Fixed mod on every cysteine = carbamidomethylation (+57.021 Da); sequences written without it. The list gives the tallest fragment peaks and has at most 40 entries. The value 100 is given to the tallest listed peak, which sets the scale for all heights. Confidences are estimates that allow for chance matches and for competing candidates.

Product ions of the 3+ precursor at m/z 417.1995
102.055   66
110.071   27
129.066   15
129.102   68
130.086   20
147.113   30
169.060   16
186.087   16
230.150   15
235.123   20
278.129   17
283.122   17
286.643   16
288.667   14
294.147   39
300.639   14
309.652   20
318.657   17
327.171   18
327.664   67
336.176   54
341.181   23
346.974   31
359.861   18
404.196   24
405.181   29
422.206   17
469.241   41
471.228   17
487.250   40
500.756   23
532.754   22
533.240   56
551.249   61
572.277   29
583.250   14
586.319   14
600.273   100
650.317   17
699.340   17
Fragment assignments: b5 = 600.27 | y1-H2O = 129.10 | imm(E) = 102.06 | y4 = 551.25 | y4-H2O = 533.24 | y4-CH4SO = 487.25 | y2 = 294.15 | y1 = 147.11 | y3-NH3 = 405.18 | a5 = 572.28 | y3-H2O = 404.20 | y8-CH4SO²⁺ = 500.76 | y8²⁺ = 532.75 | y1-NH3 = 130.09 | y3 = 422.21 | y5 = 650.32 | b4 = 471.23 | b6 = 699.34 | b2-NH3 = 169.06 | b2 = 186.09 | y2-CH4SO = 230.15 | y5-CH4SO = 586.32 | b5²⁺ = 300.64 | b5-NH3 = 583.25
Top candidate: GQREEVEQM[Oxidation]K
Confidence: secure
Modifications: oxidation on M9; Chemical formula: C49H84N16O20S; Calculated mass: 1248.5769 Da; Error: -0.1 ppm; Backbone bonds with an ion: 7 of 9; From protein: Hsp70-binding protein 1 (HSPBP1, Q9NZL4); Location: 85-94; Measured neutral mass: 1248.577 Da; Residues the ladder does not order: G1-Q2, R3-E4

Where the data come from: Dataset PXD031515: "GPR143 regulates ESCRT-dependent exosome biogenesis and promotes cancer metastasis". Sample species: Homo sapiens. The measurements were made on Q Exactive.